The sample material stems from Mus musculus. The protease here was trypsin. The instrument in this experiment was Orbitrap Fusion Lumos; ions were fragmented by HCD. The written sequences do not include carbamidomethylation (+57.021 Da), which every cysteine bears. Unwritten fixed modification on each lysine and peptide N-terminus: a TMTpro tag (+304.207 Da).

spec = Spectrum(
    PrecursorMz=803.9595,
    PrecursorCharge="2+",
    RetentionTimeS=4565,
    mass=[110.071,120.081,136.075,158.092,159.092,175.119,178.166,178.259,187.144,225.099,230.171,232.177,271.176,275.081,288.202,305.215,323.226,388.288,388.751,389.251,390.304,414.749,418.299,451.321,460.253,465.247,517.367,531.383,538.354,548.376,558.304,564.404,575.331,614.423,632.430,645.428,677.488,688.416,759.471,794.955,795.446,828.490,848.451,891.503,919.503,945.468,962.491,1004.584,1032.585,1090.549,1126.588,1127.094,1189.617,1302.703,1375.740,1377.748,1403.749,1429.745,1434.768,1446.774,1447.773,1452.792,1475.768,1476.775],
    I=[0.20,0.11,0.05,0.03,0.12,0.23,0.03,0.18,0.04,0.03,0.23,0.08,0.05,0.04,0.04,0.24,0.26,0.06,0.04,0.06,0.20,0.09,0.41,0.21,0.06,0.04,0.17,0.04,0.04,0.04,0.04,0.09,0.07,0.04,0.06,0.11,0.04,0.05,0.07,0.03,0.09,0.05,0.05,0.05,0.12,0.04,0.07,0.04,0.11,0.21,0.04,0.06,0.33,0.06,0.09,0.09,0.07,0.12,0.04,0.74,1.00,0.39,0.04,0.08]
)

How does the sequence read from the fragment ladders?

At charge 2+, a precursor m/z of 803.9595 gives a neutral mass of 1605.904 Da.

From a start of water plus a proton (19.018), the y ions read from the C-terminal end:
y1 175.119: +156.101 = R
y2 288.202: +113.083 = L/I
y3 389.251: +101.049 = T
y4 575.331: +186.080 = W
y5 688.416: +113.085 = L/I
y6 848.451: +160.035 = C(+57.02)
y7 962.491: +114.040 = N
y8 1090.549: +128.058 = Q
y9 1189.617: +99.068 = V
Subtract the last y ion from the whole peptide (MH+): 417.29 = L/I with the terminal +304.21

For the b series, read from the N-terminus and start from a proton (1.007):
b1 418.299: +417.292 = L/I with the terminal +304.21
b2 517.367: +99.068 = V
b3 645.428: +128.061 = Q
b4 759.471: +114.043 = N
b5 919.503: +160.032 = C(+57.02)
b6 1032.585: +113.082 = L/I

The matched peptide is LVQNCLWTLR, calculated mass 1605.899 Da. The mass differences alone cannot distinguish L from I.

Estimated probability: 0.99
Fragment annotation: 418.299 (b1) | 1189.617 (y9) | 305.215 (tag ion) | 175.119 (y1) | 1090.549 (y8) | 390.304 (a1) | 517.367 (b2) | 919.503 (b5) | 159.092 (imm W) | 645.428 (b3) | 1032.585 (b6) | 795.446 (precursor-NH3^2) | 575.331 (y4) | 962.491 (y7) | 759.471 (b4) | 389.251 (y3) | 891.503 (a5) | 688.416 (y5) | 848.451 (y6) | 271.176 (y2-NH3) | 945.468 (y7-NH3) | 558.304 (y4-NH3) | 288.202 (y2) | 1004.584 (a6) | 158.092 (y1-NH3) | 794.955 (precursor-H2O^2)